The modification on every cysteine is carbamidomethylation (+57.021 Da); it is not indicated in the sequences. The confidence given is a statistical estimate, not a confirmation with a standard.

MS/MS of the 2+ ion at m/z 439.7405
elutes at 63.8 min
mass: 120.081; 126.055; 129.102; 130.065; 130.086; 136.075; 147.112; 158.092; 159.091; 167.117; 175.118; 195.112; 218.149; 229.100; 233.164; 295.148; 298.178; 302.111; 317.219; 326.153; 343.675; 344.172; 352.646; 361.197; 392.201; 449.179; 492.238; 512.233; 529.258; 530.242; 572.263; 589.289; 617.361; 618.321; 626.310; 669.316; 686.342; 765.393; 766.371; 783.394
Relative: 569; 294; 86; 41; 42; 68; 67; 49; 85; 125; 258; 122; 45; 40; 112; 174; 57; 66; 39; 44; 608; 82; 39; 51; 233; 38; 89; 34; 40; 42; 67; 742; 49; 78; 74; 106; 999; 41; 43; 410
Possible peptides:
  LFWDVAK (firm)
Elemental formula: C44H63N9O10
Monoisotopic mass: 877.4698 Da
Mass error: -3.8 ppm
Share of listed intensity explained: 19%
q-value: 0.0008
Taxon: Mus musculus
Identified fragments:
120.081  immonium F
129.102  y1-18
130.086  y1-17
147.112  y1
159.091  immonium W
218.149  y2
233.164  a2
317.219  y3
618.321  y5
765.393  y6

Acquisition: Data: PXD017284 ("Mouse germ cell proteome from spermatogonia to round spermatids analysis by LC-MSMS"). The sample analysed here came from Mus musculus. Recorded for this sample: material: male germ cells; fraction: fraction 5. Peptides were generated by digestion with trypsin. The measurements used Q Exactive HF as the mass spectrometer and HCD for fragmentation.